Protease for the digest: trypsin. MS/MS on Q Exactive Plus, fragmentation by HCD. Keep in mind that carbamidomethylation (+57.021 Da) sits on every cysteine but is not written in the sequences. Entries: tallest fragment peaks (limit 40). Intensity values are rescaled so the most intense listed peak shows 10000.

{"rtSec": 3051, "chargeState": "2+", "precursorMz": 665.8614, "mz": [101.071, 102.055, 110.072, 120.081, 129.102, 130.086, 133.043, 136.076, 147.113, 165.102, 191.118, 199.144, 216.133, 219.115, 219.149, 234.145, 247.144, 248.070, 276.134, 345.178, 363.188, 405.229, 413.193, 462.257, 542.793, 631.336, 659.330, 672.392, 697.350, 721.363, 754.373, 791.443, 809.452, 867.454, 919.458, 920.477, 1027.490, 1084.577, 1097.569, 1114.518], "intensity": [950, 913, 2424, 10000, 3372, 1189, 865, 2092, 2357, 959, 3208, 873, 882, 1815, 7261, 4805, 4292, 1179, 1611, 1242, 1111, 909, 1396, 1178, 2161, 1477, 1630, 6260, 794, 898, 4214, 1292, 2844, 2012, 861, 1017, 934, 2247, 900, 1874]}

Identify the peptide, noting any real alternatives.
FVFQHPIVESK
Assignment confidence: firm
Competing matches: nothing close

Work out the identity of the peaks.
  120.081 immonium F
  219.149 a2
  672.392 y6
  234.145 y2
  247.144 b2
  129.102 y1-H2O
  809.452 y7
  110.072 immonium H
  147.113 y1
  1084.577 y9
  542.793 y9^2
  659.330 b5
  276.134 int. FQ
  631.336 a5
  413.193 int. FQH
  791.443 y7-H2O
  345.178 y3-H2O
  130.086 y1-NH3
  462.257 y4
  363.188 y3
  920.477 y8-NH3
  101.071 immonium Q
  102.055 immonium E
  405.229 y7^2
  1097.569 b9
  216.133 y2-H2O

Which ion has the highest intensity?
m/z: 120.081 | Ion: immonium F | Description: the immonium ion of phenylalanine

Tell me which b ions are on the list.
b2, b5 and b9.